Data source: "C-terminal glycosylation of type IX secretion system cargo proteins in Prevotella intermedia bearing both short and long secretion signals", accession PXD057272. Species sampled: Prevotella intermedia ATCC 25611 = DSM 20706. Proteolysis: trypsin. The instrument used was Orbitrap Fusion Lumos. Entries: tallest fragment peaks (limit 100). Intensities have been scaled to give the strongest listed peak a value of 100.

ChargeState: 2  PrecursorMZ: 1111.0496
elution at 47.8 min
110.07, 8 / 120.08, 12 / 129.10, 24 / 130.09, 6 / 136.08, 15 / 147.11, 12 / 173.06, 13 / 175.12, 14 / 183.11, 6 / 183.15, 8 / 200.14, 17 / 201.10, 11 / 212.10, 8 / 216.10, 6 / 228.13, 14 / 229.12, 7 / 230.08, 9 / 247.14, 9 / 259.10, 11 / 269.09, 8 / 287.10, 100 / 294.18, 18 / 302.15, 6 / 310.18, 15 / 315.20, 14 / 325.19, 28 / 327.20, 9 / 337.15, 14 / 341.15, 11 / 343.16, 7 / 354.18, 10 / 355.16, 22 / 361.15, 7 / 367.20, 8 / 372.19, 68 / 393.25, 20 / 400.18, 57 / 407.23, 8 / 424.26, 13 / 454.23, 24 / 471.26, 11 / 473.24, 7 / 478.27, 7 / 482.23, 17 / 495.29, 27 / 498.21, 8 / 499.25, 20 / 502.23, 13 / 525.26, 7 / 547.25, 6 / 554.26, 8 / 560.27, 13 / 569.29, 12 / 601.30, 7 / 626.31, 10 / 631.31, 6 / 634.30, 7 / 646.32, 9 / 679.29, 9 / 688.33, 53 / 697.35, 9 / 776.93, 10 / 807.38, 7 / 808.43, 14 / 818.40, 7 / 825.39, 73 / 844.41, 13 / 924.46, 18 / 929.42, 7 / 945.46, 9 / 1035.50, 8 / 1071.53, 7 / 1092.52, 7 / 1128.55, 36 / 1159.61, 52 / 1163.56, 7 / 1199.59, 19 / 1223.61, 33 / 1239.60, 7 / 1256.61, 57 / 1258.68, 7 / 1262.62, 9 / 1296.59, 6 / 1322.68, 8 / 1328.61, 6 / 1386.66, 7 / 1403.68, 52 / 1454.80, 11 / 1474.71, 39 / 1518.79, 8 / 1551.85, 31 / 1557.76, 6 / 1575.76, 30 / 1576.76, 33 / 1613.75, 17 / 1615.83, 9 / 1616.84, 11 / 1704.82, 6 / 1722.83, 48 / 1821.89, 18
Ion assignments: 110.07 imm(H), 120.08 imm(F), 129.10 y(1)-H2O, 130.09 y(1)-NH3, 136.08 imm(Y), 147.11 y(1), 173.06 b(2), 200.14 int NI-CO, 216.10 int GAS, 228.13 int NI, 230.08 int DN, 247.14 int VF, 259.10 a(3), 269.09 b(3)-H2O, 287.10 b(3), 310.18 y(2), 327.20 int NIV, 343.16 int DNI, 372.19 a(4), 400.18 b(4), 471.26 a(5), 473.24 y(3), 482.23 b(5)-NH3, 499.25 b(5), 560.27 y(4), 631.31 y(5), 646.32 b(6), 688.33 y(6), 807.38 y(7)-H2O, 818.40 b(8), 825.39 y(7), 924.46 y(8), 1071.53 y(9), 1128.55 y(10), 1199.59 y(11), 1256.61 y(12), 1403.68 y(13), 1474.71 y(14), 1557.76 y(15)-H2O, 1575.76 y(15), 1576.76 y(15) isotope, 1704.82 y(16)-H2O, 1722.83 y(16), 1821.89 y(17)
Top candidate: GDNIVFTAFGAGFVHGASYYK
Estimated confidence: 0.90
Next best: nothing close
Modified residues: none
Calculated mass: 2220.0640 Da
Cleavages seen: 19 of 20
Species: Prevotella intermedia